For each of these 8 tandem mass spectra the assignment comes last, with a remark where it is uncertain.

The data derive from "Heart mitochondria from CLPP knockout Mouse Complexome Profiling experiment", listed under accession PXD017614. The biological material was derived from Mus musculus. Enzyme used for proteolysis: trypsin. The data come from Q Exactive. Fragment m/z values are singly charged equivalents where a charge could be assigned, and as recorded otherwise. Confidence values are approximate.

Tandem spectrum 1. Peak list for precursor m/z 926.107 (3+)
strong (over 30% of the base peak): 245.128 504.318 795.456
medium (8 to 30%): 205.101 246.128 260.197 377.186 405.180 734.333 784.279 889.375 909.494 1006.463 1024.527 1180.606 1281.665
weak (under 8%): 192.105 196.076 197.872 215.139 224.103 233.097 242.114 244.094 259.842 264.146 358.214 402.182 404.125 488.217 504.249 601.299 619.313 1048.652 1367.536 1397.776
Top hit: MTPSGYTLDQC[Carbamidomethyl]IQTGVDNPGHPFIK
Conf.: 0.90
Mods: carbamidomethylation on C11
Elemental formula: C121H186N32O39S2
What each peak is: y2 (260.197), y4 (504.318), y7 (795.456), y8 (909.494), y9 (1024.527), y11 (1180.606), y12 (1281.665), b2 (233.097), y9-NH3(2+) (504.249), a2 (205.101), internal TL (215.139), internal PSG-H2O (224.103), internal PSG (242.114), internal DQ (244.094), internal PF (245.128), internal PFI (358.214), internal QC[Carbamidomethyl]I (402.182), internal DQC[Carbamidomethyl] (404.125), internal PSGY (405.180), internal PSGYTL (619.313)

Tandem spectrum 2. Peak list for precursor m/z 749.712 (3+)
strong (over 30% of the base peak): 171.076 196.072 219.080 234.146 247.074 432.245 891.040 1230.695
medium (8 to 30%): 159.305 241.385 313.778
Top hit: DMASFHERPIVFALSNPTSK
Conf.: 0.60
Lower-ranked matches: other, probability 0.40
What each peak is: y2 (234.146), y4 (432.245), b2 (247.074), a2 (219.080)

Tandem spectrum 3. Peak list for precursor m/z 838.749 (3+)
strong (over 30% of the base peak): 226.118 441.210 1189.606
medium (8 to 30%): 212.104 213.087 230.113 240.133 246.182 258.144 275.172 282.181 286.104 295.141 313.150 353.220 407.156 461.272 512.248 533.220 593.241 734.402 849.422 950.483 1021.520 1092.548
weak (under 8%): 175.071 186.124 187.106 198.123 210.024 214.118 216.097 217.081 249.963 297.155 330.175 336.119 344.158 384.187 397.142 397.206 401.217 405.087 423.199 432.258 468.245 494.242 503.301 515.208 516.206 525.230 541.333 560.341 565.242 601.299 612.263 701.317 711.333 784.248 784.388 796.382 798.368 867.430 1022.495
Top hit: DSTQTPAIAPQSQPAATDSSVSVQK
Conf.: 0.90
Mods: none
Elemental formula: C104H172N30O42
What each peak is: y2 (275.172), y4 (461.272), y5 (560.341), y7 (734.402), y8 (849.422), y9 (950.483), y10 (1021.520), y11 (1092.548), y12 (1189.606), b5 (533.220), b7 (701.317), y2-NH3 (258.144), b3-H2O (286.104), b5-H2O (515.208), b6-H2O (612.263), b8-H2O (796.382), b9-H2O (867.430), a2 (175.071), internal SV (187.106), internal PQ-CO (198.123), internal TQ-H2O (212.104), internal QS (216.097), internal TD (217.081), internal PQ (226.118), internal TQ (230.113), internal PAA (240.133), internal PAI (282.181), internal PQS-H2O (295.141), internal APQ (297.155), internal PQS (313.150), internal QSQ (344.158), internal PAIA (353.220), internal APQS (384.187), internal PQSQ (441.210)

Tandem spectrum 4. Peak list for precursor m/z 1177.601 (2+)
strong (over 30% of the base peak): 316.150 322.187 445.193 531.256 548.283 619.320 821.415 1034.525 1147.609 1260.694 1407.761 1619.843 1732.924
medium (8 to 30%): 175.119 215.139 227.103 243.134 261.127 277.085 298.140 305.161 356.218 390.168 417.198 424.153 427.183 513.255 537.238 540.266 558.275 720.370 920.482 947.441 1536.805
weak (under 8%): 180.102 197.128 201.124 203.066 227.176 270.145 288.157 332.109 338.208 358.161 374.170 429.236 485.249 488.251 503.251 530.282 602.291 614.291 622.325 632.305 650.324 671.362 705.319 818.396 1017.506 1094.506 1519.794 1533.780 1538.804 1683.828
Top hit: SDIEILM[Oxidation]EFLLNVTTAPEFR
Conf.: 0.99
Mods: oxidation on M7
Elemental formula: C106H168N24O34S
What each peak is: y1 (175.119), y2 (322.187), y4 (548.283), y5 (619.320), y6 (720.370), y7 (821.415), y8 (920.482), y9 (1034.525), y10 (1147.609), y11 (1260.694), y12 (1407.761), y13 (1536.805), y14 (1683.828), b2 (203.066), b3 (316.150), b4 (445.193), b5 (558.275), b6 (671.362), b7 (818.396), b8 (947.441), b9 (1094.506), b13 (1533.780), y2-NH3 (305.161), y4-NH3 (531.256), y5-NH3 (602.291), y9-NH3 (1017.506), y14-CH4SO (1619.843), y15-CH4SO (1732.924), b3-H2O (298.140), b4-H2O (427.183), b5-H2O (540.266), a3 (288.157), a4 (417.198), a5 (530.282), internal VT (201.124), internal IE-CO (215.139), internal PE (227.103), internal IL (227.176), internal IE (243.134), internal LM[Oxidation] (261.127), internal TAP (270.145), internal M[Oxidation]E (277.085), internal IEI-H2O (338.208), internal IEI (356.218), internal DIE (358.161), internal PEF (374.170), internal LM[Oxidation]E (390.168), internal M[Oxidation]EF (424.153), internal EILM[Oxidation] (503.251), internal LM[Oxidation]EF (537.238)

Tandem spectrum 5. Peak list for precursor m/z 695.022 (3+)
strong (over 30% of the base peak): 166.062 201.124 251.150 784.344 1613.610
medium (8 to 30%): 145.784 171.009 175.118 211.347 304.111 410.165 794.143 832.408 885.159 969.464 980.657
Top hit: LHSSSLQFTLHC[Carbamidomethyl]ALQANR
Conf.: 0.60
Lower-ranked matches: other, probability 0.40
What each peak is: y1 (175.118), y7 (832.408), y8 (969.464), b2 (251.150)

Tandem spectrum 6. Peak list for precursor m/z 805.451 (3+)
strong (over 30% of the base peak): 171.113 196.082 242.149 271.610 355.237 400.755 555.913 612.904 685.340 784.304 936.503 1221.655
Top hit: GLVAGSIIGALLGAPM[Oxidation]GSLLM[Oxidation]ALEK
Conf.: 0.60
Lower-ranked matches: other, probability 0.40
What each peak is: b2 (171.113)

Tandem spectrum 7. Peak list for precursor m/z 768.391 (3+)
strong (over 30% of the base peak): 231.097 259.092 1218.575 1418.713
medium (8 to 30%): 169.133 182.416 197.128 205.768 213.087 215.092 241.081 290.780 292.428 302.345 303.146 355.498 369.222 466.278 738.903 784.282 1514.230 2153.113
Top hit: EEIFGPVLTVYVYPDDKYR
Conf.: 0.60
Lower-ranked matches: other, probability 0.40
What each peak is: y3 (466.278), y9 (1218.575), y11 (1418.713), b2 (259.092), b2-H2O (241.081), a2 (231.097), internal PV-CO (169.133), internal PV (197.128), internal PD (213.087)

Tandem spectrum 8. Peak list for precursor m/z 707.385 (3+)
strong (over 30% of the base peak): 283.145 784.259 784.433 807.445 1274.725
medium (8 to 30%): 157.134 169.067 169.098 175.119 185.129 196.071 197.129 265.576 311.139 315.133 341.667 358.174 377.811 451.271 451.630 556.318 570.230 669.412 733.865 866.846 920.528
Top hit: LAQGEYIAPEKIENIYLR
Conf.: 0.90
Mods: none
Elemental formula: C97H154N24O29
What each peak is: y1 (175.119), y3 (451.271), y6 (807.445), y7 (920.528), y10 (1274.725), b2 (185.129), a2 (157.134), internal QGE (315.133)